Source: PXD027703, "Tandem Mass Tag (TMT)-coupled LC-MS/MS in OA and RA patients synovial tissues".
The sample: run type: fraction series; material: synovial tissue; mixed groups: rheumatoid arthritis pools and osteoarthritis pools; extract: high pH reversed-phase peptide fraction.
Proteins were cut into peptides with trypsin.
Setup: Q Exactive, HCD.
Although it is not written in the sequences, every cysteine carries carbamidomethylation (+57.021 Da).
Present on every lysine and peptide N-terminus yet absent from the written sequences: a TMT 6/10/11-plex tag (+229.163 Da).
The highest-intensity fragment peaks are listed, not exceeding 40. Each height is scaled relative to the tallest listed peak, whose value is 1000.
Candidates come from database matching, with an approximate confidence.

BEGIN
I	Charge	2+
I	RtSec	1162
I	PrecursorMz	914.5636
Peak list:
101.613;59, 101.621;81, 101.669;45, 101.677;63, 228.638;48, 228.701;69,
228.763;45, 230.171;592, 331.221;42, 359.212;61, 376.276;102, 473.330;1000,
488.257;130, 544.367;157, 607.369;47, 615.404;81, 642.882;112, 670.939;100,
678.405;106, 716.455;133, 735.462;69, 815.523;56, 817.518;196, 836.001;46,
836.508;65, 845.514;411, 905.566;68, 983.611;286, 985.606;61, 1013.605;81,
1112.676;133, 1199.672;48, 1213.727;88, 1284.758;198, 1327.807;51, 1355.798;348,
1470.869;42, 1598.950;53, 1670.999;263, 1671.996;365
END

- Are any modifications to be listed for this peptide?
  No, none.

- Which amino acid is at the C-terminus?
  Lysine, K.

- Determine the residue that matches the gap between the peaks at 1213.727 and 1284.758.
  Spacing 71.031 -> alanine (A), residue mass 71.037.

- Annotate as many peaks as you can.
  {"y1": 376.276, "y2": 473.330, "y3": 544.367, "y4": 615.404, "y5": 716.455, "y6": 815.523, "y8": 983.611, "y9^2": 670.939, "y10^2": 735.462, "b1": 359.212, "b2": 488.257, "b3": 845.514, "b5": 1013.605, "b6": 1112.676, "b7": 1213.727, "b7^2": 607.369, "b8": 1284.758, "b8^2": 642.882, "b9": 1355.798, "b9^2": 678.405, "a1": 331.221, "a3": 817.518, "a5": 985.606, "a9": 1327.807, "precursor-H2O^2": 905.566, "intact tag": 230.171}

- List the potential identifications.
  {"EEKPAVTAAPK": "99%"}

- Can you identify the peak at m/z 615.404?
  m/z 615.404: y4, the last 4 residues (AAPK), charge 1+.

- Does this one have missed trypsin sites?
  None were missed.

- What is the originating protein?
  Alpha-crystallin B chain (CRYAB, P02511), residues 164 to 174.

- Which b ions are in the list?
  b1, b2, b3, b5, b6, b7, b8 and b9.